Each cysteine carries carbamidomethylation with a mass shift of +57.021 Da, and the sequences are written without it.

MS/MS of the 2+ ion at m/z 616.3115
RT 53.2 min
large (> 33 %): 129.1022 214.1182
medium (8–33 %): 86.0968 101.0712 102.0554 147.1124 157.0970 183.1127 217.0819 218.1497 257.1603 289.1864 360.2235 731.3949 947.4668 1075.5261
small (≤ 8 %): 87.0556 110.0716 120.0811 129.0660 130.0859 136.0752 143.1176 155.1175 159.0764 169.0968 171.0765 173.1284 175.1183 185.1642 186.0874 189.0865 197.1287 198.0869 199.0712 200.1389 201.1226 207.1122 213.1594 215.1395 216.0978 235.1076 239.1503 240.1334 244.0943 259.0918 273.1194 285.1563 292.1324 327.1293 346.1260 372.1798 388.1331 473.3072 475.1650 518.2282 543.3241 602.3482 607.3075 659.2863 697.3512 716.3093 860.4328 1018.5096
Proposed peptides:
#1 GVGASEEEIAAAK	99%
Mods: none
Cleavages seen: 11 of 12
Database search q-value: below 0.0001
Protein match: Macrophage-capping protein (scinla, A0JMJ1)
Position in protein: 551-563
Protein's organism: Danio rerio
Neutral mass: 1230.608 Da
Stretches of unproven order: G1-V2
Ions assigned: 86.0968 [immonium L/I]; 101.0712 [int(GA-CO)]; 102.0554 [immonium E]; 129.0660 [int(GA)]; 129.1022 [a2]; 130.0859 [y1-NH3]; 147.1124 [y1]; 157.0970 [b2]; 159.0764 [int(AS)]; 189.0865 [int(SE-CO)]; 198.0869 [int(GAS-H2O)]; 199.0712 [int(SE-H2O)]; 200.1389 [y2-H2O]; 201.1226 [y2-NH3]; 214.1182 [b3]; 216.0978 [int(GAS)]; 217.0819 [int(SE)]; 218.1497 [y2]; 257.1603 [a4]; 259.0918 [int(EE)]; 285.1563 [b4]; 289.1864 [y3]; 346.1260 [int(SEE)]; 360.2235 [y4]; 388.1331 [int(EEE)]; 473.3072 [y5]; 475.1650 [int(SEEE)]; 602.3482 [y6]; 607.3075 [precursor-H2O++]; 731.3949 [y7]; 860.4328 [y8]; 947.4668 [y9]; 1018.5096 [y10]; 1075.5261 [y11]

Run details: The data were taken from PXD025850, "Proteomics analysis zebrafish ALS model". Source species: Danio rerio. Proteomics of 6 day old zebrafish larvae comparing a stable C9orf72 knockdown line (C9-miR, synthetic miRNA) with wild-type siblings. The study asks how reduced C9orf72 function alters the larval proteome in an ALS/FTD model. Experimental condition: material: whole larvae; time: 6 days post fertilization. Digest: trypsin. The instrument used was Q Exactive.